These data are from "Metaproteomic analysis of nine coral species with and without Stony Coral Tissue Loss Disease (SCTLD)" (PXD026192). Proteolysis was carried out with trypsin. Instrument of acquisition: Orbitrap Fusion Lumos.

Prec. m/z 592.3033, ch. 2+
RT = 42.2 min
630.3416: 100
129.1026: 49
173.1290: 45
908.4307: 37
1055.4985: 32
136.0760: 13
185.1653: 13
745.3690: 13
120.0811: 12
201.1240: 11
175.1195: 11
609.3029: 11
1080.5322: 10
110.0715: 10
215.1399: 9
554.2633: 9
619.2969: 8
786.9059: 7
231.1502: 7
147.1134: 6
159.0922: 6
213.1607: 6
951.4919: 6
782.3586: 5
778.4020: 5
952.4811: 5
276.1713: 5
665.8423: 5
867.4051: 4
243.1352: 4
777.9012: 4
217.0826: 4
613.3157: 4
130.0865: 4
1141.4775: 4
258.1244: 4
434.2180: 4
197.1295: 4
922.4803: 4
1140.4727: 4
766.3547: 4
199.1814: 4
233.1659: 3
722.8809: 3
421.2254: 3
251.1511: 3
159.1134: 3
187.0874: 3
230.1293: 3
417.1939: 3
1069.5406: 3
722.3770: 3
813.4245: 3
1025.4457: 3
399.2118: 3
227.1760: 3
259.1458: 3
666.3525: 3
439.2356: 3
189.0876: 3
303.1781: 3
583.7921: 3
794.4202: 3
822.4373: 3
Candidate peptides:
#1 KFYDPVMGAR: 99%
Mods: none
Monoisotopic mass: 1182.5856 Da
Precursor mass error: +5.5 ppm
Bond coverage: 7 of 9
Order not fixed by the main ion series: P5-V6, G8-A9
Identified fragments: 120.0811 = Imm-F; 136.0760 = Imm-Y; 175.1195 = y1; 197.1295 = PV internal; 259.1458 = b2-NH3; 276.1713 = b2; 303.1781 = y3; 417.1939 = y4-NH3; 421.2254 = b3-H2O; 434.2180 = y4; 439.2356 = b3; 554.2633 = b4; 583.7921 = parent-NH3(2+); 613.3157 = y6-NH3; 630.3416 = y6; 745.3690 = y7; 908.4307 = y8; 1055.4985 = y9